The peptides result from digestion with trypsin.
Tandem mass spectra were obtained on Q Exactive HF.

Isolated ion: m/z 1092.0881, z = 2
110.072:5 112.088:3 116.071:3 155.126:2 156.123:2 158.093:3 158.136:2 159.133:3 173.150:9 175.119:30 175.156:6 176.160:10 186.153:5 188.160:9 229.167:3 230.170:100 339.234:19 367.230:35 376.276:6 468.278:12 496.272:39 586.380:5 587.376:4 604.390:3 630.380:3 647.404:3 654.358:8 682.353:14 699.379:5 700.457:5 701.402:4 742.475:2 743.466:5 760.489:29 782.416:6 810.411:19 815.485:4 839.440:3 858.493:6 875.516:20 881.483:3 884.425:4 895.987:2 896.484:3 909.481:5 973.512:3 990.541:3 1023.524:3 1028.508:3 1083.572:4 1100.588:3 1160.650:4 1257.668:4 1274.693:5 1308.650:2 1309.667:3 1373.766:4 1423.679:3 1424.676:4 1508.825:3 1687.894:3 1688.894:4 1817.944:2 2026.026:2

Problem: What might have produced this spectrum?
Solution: {"[TMT6plex]-HEWQVNGLDDIK[TMT6plex]DR": "99%"}

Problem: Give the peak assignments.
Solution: H immonium = 110.072, R-NH3 immonium = 112.088, y1-NH3 = 158.093, y1 = 175.119, cleaved tag = 230.170, a1 = 339.234, b1 = 367.230, a2 = 468.278, b2 = 496.272, internal DIK[TMT6plex] = 586.380, y3-NH3 = 630.380, y3 = 647.404, a3 = 654.358, b3 = 682.353, internal DDIK[TMT6plex] = 701.402, y4-H2O = 742.475, y4-NH3 = 743.466, y4 = 760.489, a4 = 782.416, b4 = 810.411, y5-NH3 = 858.493, y5 = 875.516, a5 = 881.483, b5 = 909.481, y6-NH3 = 973.512, y6 = 990.541, b6 = 1023.524, p-NH3++ = 1083.572, y8 = 1160.650, y9-NH3 = 1257.668, y9 = 1274.693, b9 = 1308.650, y10 = 1373.766, b10 = 1423.679, b10 isotope = 1424.676, y12 = 1687.894, y12 isotope = 1688.894